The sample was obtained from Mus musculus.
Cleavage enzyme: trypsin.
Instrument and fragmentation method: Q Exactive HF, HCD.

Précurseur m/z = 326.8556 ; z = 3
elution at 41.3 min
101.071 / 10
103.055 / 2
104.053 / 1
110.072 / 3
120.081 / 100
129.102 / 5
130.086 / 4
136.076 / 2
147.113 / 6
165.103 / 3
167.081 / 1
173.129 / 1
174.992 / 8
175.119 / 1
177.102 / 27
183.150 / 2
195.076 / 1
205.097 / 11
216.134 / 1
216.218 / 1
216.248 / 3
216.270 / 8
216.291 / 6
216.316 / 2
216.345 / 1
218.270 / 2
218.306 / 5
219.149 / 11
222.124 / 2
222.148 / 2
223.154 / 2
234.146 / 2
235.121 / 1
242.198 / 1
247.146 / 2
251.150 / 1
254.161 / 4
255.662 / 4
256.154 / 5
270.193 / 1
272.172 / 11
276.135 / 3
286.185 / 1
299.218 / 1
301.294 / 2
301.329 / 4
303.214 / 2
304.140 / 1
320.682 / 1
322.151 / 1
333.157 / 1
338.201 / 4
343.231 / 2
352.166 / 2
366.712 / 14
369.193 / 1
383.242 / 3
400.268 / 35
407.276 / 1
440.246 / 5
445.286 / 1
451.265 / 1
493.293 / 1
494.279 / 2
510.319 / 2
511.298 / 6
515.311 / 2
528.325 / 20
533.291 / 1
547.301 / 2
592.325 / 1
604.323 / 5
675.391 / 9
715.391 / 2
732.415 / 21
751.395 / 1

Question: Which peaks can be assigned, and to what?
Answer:
147.113,y1
303.214,y2
400.268,y3
528.325,y4
675.391,y5
338.201,y5++
732.415,y6
366.712,y6++
440.246,y7++
247.146,b2
129.102,y1-H2O
130.086,y1-NH3
286.185,y2-NH3
383.242,y3-NH3
510.319,y4-H2O
511.298,y4-NH3
256.154,y4-NH3++
715.391,y6-NH3
219.149,a2
177.102,FG-CO internal
205.097,FG internal
254.161,PR internal
276.135,FQ internal
333.157,GFQ internal
352.166,FGF internal
101.071,immonium Q
120.081,immonium F

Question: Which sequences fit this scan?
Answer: VFGFQPRK (firm, 99%)

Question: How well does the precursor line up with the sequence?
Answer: m/z calculated: 326.8555. Resulting error: +0.3 ppm.

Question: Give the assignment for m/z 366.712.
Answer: m/z 366.712 corresponds to y6++, i.e. the last 6 residues (GFQPRK), charge 2+.